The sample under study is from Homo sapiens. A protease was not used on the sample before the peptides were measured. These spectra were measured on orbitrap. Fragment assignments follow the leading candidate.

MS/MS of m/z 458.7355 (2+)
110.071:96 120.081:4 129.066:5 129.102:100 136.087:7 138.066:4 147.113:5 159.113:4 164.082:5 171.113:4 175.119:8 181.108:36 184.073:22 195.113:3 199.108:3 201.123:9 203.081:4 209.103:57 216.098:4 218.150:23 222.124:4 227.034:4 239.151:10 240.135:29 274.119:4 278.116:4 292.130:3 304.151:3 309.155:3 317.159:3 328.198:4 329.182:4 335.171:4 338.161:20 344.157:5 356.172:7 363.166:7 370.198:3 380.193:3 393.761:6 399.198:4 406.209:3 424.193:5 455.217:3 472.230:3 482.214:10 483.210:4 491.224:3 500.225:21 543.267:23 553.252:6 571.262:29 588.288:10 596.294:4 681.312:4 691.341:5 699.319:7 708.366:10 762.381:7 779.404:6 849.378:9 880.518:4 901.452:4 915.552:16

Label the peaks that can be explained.
m/z 218.150: y2
m/z 708.366: y7
m/z 779.404: y8
m/z 209.103: b2
m/z 356.172: b3
m/z 500.225: b5
m/z 571.262: b6
m/z 699.319: b7
m/z 201.123: y2-NH3
m/z 328.198: y3-H2O
m/z 329.182: y3-NH3
m/z 691.341: y7-NH3
m/z 762.381: y8-NH3
m/z 338.161: b3-H2O
m/z 482.214: b5-H2O
m/z 553.252: b6-H2O
m/z 681.312: b7-H2O
m/z 181.108: a2
m/z 472.230: a5
m/z 543.267: a6
m/z 129.066: int GA
m/z 216.098: int SGA
m/z 274.119: int FSG-H2O
m/z 292.130: int FSG
m/z 344.157: int SGAQ
m/z 363.166: int AFSG
m/z 110.071: imm H
m/z 120.081: imm F

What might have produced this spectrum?
HAFSGAQKA (high)

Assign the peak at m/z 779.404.
m/z 779.404 is labelled y8, which refers to the last 8 residues (AFSGAQKA), charge 1+.

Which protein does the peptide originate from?
Alpha-actinin-1 (ACTN1, P12814), residues 247 to 255 (not unique: other genes encoding it, 1).